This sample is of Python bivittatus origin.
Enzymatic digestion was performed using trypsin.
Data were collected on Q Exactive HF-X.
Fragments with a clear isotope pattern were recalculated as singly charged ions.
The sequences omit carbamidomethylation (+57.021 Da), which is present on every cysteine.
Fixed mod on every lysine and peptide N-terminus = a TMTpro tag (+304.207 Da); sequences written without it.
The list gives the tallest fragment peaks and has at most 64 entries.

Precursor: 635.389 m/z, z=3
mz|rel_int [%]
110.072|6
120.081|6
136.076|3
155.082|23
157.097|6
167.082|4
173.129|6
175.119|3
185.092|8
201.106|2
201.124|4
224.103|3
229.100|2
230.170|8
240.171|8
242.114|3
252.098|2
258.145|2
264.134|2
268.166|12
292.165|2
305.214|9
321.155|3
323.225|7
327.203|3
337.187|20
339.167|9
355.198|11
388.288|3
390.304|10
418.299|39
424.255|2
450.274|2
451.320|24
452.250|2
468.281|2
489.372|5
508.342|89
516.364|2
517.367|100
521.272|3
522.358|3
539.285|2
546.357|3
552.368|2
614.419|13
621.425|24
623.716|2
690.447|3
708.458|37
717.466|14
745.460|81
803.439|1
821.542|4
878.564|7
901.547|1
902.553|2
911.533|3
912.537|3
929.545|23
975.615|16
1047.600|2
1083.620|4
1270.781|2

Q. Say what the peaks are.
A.
* 517.367 = b2
* 508.342 = y2
* 745.460 = b4
* 418.299 = b1
* 708.458 = y4
* 621.425 = y3
* 451.320 = y1
* 155.082 = PG internal
* 929.545 = b6
* 975.615 = y7
* 717.466 = a4
* 614.419 = b3
* 268.166 = PGL internal
* 355.198 = SPGL internal
* 390.304 = a1
* 339.167 = PSPG internal
* 305.214 = tag ion
* 185.092 = PS internal
* 878.564 = y6
* 173.129 = LS-28 internal
* 157.097 = PS-28 internal
* 489.372 = a2
* 1083.620 = b8
* 167.082 = PS-18 internal
* 821.542 = y5
* 201.124 = LS internal
* 690.447 = y4-18
* 242.114 = SPG internal
* 912.537 = b6-18 iso1
* 911.533 = b6-18
* 224.103 = SPG-18 internal
* 539.285 = PSPGLS internal
* 258.145 = GLS internal
* 468.281 = PGLSL internal
* 452.250 = PSPGL internal
* 229.100 = PM internal
* 201.106 = PM-28 internal
* 901.547 = a6

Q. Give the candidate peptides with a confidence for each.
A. LVPMPSPGLSLGK, probability 0.99

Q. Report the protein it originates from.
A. Short-chain specific acyl-CoA dehydrogenase, mitochondrial (ACADS, A0A9F5IRZ8), residues 180 to 192.

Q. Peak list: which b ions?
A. b1, b2, b3, b4, b6 and b8.

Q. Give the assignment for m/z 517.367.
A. Peak at m/z 517.367, assigned b2: the first 2 residues (LV), charge 1+.

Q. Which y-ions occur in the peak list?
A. y1, y2, y3, y4, y5, y6 and y7.